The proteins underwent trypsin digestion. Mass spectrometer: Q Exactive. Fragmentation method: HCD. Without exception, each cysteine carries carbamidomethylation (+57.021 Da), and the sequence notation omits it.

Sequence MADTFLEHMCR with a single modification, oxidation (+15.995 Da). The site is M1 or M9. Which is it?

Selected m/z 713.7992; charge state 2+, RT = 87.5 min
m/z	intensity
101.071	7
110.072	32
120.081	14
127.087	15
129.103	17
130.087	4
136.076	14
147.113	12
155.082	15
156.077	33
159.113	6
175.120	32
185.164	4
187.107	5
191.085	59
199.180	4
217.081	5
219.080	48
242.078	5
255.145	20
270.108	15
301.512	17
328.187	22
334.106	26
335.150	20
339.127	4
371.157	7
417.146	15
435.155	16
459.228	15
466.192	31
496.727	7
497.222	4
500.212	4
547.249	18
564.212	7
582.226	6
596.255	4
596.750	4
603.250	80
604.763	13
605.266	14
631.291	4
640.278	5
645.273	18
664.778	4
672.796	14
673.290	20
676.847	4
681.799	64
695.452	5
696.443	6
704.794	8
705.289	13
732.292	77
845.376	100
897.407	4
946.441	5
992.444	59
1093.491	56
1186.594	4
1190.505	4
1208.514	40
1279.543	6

M1 is the site: M(+15.99)ADTFLEHMCR. Putting the modification on M1 matches y(4) at 603.250, y(5) at 732.292 and y(6) at 845.376; putting it on M9 does not.

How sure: 99%
Labelled peaks: 175.120 y(1), 335.150 y(2), 466.192 y(3), 603.250 y(4), 732.292 y(5), 845.376 y(6), 992.444 y(7), 496.727 y(7) 2+, 1093.491 y(8), 547.249 y(8) 2+, 1208.514 y(9), 604.763 y(9) 2+, 640.278 y(10) 2+, 219.080 b(2), 334.106 b(3), 435.155 b(4), 582.226 b(5), 1190.505 y(9)-H2O, 596.255 y(9)-NH3 2+, 155.082 b(2)-CH4SO, 270.108 b(3)-CH4SO, 371.157 b(4)-CH4SO, 417.146 b(4)-H2O, 564.212 b(5)-H2O, 897.407 b(8)-CH4SO, 191.085 a(2), 681.799 precursor-CH4SO 2+, 704.794 precursor-H2O 2+, 705.289 precursor-NH3 2+, 217.081 int DT, 110.072 immonium H, 120.081 immonium F, 605.266 y(9) 2+ M+1